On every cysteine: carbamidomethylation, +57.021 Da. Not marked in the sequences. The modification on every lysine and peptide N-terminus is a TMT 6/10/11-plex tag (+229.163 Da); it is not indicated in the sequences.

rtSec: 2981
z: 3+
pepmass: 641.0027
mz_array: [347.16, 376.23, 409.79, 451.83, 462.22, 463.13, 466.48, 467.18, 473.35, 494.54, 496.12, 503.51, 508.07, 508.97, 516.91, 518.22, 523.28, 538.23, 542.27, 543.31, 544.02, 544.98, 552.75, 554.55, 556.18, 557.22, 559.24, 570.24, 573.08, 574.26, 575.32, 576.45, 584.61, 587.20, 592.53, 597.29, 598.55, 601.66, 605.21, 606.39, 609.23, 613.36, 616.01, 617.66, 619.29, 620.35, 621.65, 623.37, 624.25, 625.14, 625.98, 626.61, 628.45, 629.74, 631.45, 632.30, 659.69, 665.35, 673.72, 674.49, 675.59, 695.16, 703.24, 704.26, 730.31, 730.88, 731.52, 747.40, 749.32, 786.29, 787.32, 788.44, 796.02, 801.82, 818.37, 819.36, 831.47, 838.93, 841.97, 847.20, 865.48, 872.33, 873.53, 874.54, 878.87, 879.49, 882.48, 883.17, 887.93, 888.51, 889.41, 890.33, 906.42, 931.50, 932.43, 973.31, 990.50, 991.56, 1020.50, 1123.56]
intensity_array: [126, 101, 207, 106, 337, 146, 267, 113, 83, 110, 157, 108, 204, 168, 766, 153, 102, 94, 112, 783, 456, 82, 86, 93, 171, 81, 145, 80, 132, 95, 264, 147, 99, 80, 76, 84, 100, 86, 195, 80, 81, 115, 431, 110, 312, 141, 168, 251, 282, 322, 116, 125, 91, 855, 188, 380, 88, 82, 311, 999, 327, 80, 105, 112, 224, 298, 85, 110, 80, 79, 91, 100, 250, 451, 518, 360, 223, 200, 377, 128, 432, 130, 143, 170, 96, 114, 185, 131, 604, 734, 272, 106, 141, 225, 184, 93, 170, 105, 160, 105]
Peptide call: ESAVMAITANELDTAR
Confidence: high
PTMs: only the fixed ones; Molecular formula: C77[13C]4H138N21[15N]O29S; Theoretical neutral mass: 1919.9825 Da; From protein: L-arabinose-binding periplasmic protein (araF, P02924); Residues the ladder does not order: E1-M5, A6-I7, A9-N10, T14-R16
Peak identities: {"347.16": "y3+", "462.22": "y4+", "516.91": "b8++", "543.31": "b9-H2O++ or y10-H2O++", "552.75": "y10++ or b9++", "575.32": "y5+", "673.72": "b11++", "704.26": "y6+", "747.40": "b5+", "818.37": "y7+ or b6+", "931.50": "b7+", "990.50": "y9+", "991.56": "y9+ 13C"}

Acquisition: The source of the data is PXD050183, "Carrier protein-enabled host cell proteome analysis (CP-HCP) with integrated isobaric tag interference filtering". The sample was sourced from Escherichia coli. Experimental condition: strain: DH5-alpha; material: cell lysate digest; medium: LB broth. Peptides were generated by digestion with trypsin. The fragmentation method was CID, and the measurements were made on Orbitrap Fusion. The fragment scans are low resolution (about ±0.5 m/z).